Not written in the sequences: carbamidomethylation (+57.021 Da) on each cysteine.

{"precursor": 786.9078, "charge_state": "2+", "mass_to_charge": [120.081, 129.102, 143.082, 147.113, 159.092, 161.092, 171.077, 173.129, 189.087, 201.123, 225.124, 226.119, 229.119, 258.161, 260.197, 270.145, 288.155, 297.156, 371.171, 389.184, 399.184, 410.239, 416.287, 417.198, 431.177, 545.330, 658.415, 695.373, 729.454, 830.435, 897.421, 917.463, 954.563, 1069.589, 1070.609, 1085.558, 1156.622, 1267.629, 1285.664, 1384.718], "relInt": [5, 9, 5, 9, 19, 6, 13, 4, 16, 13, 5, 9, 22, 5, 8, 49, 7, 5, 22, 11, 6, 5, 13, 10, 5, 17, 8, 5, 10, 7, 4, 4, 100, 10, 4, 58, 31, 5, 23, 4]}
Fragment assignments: 147.113 = y1 +K | 260.197 = y2 +L | 416.287 = y4 +GV | 545.330 = y5 +E | 658.415 = y6 +I | 729.454 = y7 +A | 954.563 = y9 +PQ | 1069.589 = y10 +D | 1156.622 = y11 +S | 1285.664 = y12 +E | 189.087 = b2 +ST | 288.155 = b3 +V | 417.198 = b4 +E | 129.102 = y1-H2O | 171.077 = b2-H2O | 270.145 = b3-H2O | 399.184 = b4-H2O | 161.092 = a2 | 173.129 = internal TV-CO | 201.123 = internal TV | 226.119 = internal PQ | 229.119 = internal VE | 297.156 = internal PQA | 410.239 = internal PQAI | 431.177 = internal VESD
ID: STVESDPQAIEGVLK (0.99)
Modifications: none; Chemical formula: C67H113N17O26; Intensity explained: 71%; Backbone bonds with an ion: 11 of 14; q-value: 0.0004; From protein: DUF1682 domain-containing protein (BJF96_g9128, A0A2J8EDF4); Species: Verticillium dahliae

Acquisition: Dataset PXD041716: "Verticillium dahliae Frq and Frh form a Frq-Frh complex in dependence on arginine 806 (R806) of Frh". Taxon: Verticillium dahliae JR2. The sample: strain: JR2; material: mycelium; medium: simulated xylem medium; time: 2 days; extract: GFP pull-down eluate. Protein cleavage by trypsin. These spectra were measured on Q Exactive HF. The software merged each recognised isotope cluster into one peak at charge 1.